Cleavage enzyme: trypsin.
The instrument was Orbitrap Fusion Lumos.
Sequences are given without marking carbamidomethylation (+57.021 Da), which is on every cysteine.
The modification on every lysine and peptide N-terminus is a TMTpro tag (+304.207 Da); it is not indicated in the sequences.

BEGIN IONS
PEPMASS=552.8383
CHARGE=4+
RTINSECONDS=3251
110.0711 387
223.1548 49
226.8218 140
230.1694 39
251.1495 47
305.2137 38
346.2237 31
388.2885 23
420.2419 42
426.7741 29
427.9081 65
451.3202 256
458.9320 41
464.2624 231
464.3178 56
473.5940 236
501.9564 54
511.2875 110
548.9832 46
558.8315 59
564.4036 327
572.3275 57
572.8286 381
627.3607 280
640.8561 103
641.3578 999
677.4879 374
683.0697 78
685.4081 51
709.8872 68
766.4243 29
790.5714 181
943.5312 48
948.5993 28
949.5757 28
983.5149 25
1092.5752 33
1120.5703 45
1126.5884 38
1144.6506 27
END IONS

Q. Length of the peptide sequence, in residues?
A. The peptide is 10 residues long.

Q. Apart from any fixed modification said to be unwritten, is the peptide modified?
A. No.

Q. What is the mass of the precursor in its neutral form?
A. That works out to 2207.324 Da: (m/z − 1.00728) × 4.

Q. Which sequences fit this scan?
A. DKYEHHLLLK (confident, 99%)

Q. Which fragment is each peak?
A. 110.0711 is H immonium | 223.1548 is internal HL-CO | 251.1495 is internal HL | 305.2137 is intact tag | 420.2419 is b(1) | 426.7741 is b(2)++ | 427.9081 is b(5)+++ | 451.3202 is y(1) | 464.3178 is y(5)++ | 473.5940 is b(6)+++ | 511.2875 is b(7)+++ | 548.9832 is b(8)+++ | 564.4036 is y(2) | 572.8286 is b(4)++ | 641.3578 is b(5)++ | 677.4879 is y(3) | 709.8872 is b(6)++ | 766.4243 is b(7)++ | 790.5714 is y(4) | 1144.6506 is b(4)

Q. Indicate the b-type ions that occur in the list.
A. b1, b2, b4, b5, b6, b7 and b8.

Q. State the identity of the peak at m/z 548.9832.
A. It is b(8)+++ at m/z 548.9832: the first 8 residues (DKYEHHLL), charge 3+.

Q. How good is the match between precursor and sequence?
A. Calc. m/z 552.8385, error -0.3 ppm.